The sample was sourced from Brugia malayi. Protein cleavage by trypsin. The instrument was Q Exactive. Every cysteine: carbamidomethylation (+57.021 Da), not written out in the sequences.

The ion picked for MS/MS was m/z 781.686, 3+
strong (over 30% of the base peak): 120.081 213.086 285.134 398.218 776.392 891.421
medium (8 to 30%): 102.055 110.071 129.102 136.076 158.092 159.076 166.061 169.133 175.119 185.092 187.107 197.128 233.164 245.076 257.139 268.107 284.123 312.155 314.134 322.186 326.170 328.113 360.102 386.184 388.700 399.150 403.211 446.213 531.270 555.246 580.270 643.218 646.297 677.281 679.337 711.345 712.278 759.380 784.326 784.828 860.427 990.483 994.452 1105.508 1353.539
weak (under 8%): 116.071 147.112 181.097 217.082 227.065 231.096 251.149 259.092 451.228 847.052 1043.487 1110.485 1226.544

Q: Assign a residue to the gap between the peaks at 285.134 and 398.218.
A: The observed gap, 113.084, agrees with the residue mass of leucine or isoleucine (L/I), 113.084.

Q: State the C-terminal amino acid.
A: Arginine (R)

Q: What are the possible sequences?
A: FHIPTDPDADEDVDPVEEFR
Confidence: secure, 99%
Alternative assignments: n/a

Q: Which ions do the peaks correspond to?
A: 102.06: immonium E, 110.07: immonium H, 120.08: immonium F, 158.09: y1-NH3, 169.13: PV-CO internal, 175.12: y1, 185.09: DP-CO internal, 197.13: PV internal, 213.09: DP internal, 217.08: TD internal, 227.07: DE-H2O internal, 231.10: EE-CO internal, 245.08: DE internal, 251.15: HI internal, 257.14: a2, 259.09: EE internal, 284.12: PDA internal, 285.13: b2, 312.16: VDP internal, 314.13: PTD internal, 322.19: y2, 326.17: PVE internal, 328.11: DPD internal, 360.10: DED internal, 388.70: y6²⁺, 398.22: b3, 399.15: DPDA internal, 446.21: y7²⁺, 451.23: y3, 555.25: b10²⁺, 580.27: y4, 643.22: PDADED internal, 677.28: b12²⁺, 679.34: y5, 711.35: b6, 776.39: y6, 784.33: b14²⁺, 784.83: b14²⁺ 13C, 891.42: y7, 990.48: y8, 994.45: b9, 1105.51: y9, 1353.54: b12